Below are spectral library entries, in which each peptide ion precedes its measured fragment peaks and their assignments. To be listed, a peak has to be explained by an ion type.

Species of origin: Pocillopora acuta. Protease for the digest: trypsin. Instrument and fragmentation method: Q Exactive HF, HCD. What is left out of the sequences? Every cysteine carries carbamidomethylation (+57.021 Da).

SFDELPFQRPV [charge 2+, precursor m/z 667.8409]
101.071 7 Q immonium
102.055 7 E immonium
120.081 30 F immonium
207.113 30 a2
215.139 7 y2
235.107 12 b2
245.076 17 internal DE
350.134 17 b3
358.162 6 internal DEL
479.176 12 b4
529.291 7 internal PFQR
743.420 100 y6
856.506 10 y7
985.548 7 y8
1100.577 12 y9
Reliability: 99%

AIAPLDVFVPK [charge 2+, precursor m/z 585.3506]
84.081 18 K-NH3 immonium
86.097 100 L/I immonium
120.081 31 F immonium
129.102 28 y1-H2O
130.086 6 y1-NH3
147.113 10 y1
157.133 37 a2
169.097 6 internal AP
183.149 11 internal PL-CO
185.128 35 b2
211.144 7 internal PL
226.155 5 y2-H2O
244.165 27 y2
256.166 6 b3
326.171 12 internal PLD
425.239 6 internal PLDV
457.771 25 y8++
572.308 12 internal PLDVF
671.377 8 internal PLDVFV
704.399 11 y6
817.482 7 y7
914.538 10 y8
985.570 6 y9
Reliability: 99%

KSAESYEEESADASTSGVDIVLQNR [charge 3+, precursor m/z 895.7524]
274.102 16 internal SAD
288.117 16 internal SAE
289.161 21 y2
417.216 34 y3
530.305 61 y4
629.374 60 y5
663.768 24 b12++
666.307 17 b6
742.462 36 y6
795.350 25 b7
857.487 100 y7
924.395 26 b8
956.565 30 y8
1013.578 83 y9
1053.439 35 b9
1100.609 66 y10
1201.666 28 y11
1211.505 20 b11
1288.682 36 y12
1326.523 27 b12
1397.566 31 b13
Reliability: 99%

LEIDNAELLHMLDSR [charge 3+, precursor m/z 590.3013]
175.119 38 y1
215.139 100 a2
243.134 69 b2
262.151 86 y2
621.302 34 y5
707.343 19 y12++
758.358 58 y6
763.886 22 y13++
871.445 38 y7
984.525 27 y8
1113.575 17 y9
Reliability: 99%

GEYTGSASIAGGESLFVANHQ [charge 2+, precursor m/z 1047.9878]
187.071 14 b2
265.117 16 internal YT
284.133 23 y2
350.134 16 b3
376.149 27 internal EYT-H2O
394.163 17 internal EYT
398.175 22 y3
452.183 14 y4-NH3
469.215 44 y4
568.283 34 y5
648.259 16 b7-H2O
715.352 31 y6
735.289 14 b8-H2O
915.465 30 y8
1039.481 18 p-NH3++
1101.533 23 y10
1158.553 68 y11
1212.573 21 y12-NH3
1229.591 100 y12
1342.672 26 y13
1429.709 40 y14
1500.750 22 y15
1644.795 14 y17
Reliability: 99%

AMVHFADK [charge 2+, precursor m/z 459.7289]
72.081 95 V immonium
84.081 81 K-NH3 immonium
104.053 15 M immonium
110.072 83 H immonium
120.081 22 F immonium
129.102 100 y1-H2O
130.086 39 y1-NH3
147.112 50 y1
175.089 65 a2
203.084 48 b2
237.134 23 internal VH
285.134 15 internal HF
309.156 22 y5++
333.178 13 y3
358.690 17 y6++
424.212 22 y7++
471.202 19 internal HFAD
480.245 37 y4
617.306 46 y5
716.372 39 y6
Reliability: 99%